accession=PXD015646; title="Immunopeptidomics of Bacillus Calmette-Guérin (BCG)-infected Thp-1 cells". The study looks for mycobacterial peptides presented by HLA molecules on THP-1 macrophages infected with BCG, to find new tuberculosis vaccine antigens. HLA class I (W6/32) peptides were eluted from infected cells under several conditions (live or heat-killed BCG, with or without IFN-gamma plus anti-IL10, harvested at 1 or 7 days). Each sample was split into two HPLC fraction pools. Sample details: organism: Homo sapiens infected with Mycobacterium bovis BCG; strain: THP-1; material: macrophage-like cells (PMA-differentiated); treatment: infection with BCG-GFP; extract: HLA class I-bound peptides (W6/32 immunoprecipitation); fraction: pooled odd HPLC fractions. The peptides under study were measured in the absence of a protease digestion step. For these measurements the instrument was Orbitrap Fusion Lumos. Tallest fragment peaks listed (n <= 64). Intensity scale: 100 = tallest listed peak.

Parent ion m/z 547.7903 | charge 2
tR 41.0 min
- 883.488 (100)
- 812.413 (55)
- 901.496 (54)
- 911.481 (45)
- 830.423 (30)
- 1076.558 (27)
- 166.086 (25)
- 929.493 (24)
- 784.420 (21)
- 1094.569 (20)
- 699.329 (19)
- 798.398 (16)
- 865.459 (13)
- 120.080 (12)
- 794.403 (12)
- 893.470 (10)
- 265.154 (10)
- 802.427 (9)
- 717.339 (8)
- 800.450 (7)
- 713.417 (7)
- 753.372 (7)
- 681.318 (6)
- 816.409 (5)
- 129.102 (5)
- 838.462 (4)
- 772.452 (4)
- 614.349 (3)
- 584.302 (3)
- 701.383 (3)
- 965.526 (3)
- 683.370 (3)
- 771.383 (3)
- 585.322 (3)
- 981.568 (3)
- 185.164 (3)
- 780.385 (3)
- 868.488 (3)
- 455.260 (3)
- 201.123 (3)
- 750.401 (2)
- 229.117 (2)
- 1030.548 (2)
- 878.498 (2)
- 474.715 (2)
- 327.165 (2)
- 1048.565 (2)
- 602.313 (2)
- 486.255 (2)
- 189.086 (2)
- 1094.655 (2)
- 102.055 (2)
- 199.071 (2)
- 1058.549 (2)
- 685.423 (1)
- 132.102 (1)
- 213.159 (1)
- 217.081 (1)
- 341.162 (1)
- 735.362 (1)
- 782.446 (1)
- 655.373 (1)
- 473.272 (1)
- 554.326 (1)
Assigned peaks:
102.055 a1
120.080 F immonium
166.086 y1
189.086 a2
199.071 b2-H2O
217.081 b2
265.154 y2
327.165 b3-H2O
455.260 b4-H2O
473.272 b4
486.255 internal-KEDL
584.302 b5-H2O
602.313 b5
699.329 b6-H2O
717.339 b6
750.401 y6
802.427 a7
812.413 b7-H2O
830.423 b7
878.498 y7
901.496 a8
911.481 b8-H2O
929.493 b8
965.526 y8
1094.569 precursor
Candidates, best first:
#1 ESKKEDLVF - near certain, 99%
Modified residues: none
Formula: C49H79N11O17
Calculated mass: 1093.5655 Da
Error: +0.5 ppm
Bonds covered: 8 of 8
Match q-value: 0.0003
Observed mass: 1093.566 Da